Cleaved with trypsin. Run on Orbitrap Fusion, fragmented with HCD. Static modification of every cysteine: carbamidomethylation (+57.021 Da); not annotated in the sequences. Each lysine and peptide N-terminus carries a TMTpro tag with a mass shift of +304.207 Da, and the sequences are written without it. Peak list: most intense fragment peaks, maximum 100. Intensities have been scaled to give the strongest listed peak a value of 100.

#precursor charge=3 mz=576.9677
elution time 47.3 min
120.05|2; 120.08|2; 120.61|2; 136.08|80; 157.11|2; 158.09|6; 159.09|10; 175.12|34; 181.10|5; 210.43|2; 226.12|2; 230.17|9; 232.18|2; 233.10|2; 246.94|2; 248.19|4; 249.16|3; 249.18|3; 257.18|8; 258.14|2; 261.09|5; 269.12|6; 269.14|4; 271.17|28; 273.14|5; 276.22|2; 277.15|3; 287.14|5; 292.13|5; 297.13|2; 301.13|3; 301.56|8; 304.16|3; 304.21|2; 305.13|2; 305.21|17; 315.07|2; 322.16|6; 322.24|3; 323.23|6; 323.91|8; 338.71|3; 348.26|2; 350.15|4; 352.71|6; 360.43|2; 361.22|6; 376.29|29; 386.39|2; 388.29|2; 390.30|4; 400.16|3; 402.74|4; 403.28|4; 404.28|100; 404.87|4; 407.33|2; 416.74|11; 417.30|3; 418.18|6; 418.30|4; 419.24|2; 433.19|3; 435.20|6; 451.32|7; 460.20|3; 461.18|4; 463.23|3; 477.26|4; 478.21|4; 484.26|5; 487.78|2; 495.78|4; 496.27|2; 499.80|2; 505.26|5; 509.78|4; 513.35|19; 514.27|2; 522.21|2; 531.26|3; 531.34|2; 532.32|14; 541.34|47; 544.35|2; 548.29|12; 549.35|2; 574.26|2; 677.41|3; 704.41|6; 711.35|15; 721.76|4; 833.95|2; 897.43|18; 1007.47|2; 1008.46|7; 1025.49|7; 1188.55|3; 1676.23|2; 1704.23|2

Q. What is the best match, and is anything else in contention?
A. VHYQWYLMER [99%]

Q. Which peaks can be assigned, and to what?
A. 136.08: immonium Y; 157.11: y1-H2O; 158.09: y1-NH3; 159.09: immonium W; 175.12: y1; 233.10: internal ME-CO; 249.16: internal YL-CO; 261.09: internal ME; 271.17: b2++; 273.14: internal HY-CO; 277.15: internal YL; 287.14: y2-NH3; 292.13: internal YQ; 301.13: internal HY; 304.16: y2; 305.21: whole tag; 322.16: internal WY-CO; 350.15: internal WY; 352.71: b3++; 376.29: a1; 404.28: b1; 416.74: b4++; 418.18: y3-NH3; 435.20: y3; 463.23: internal WYL; 478.21: internal YQW; 509.78: b5++; 513.35: a2; 531.26: y4-NH3; 541.34: b2; 548.29: y4; 704.41: b3; 711.35: y5; 897.43: y6; 1007.47: y7-H2O; 1008.46: y7-NH3; 1025.49: y7; 1188.55: y8

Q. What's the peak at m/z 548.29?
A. mz=548.29; ion=y4; description=the last 4 residues (LMER), charge 1+

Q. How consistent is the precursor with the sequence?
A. We calculate m/z 576.9666, so the error is +2.0 ppm.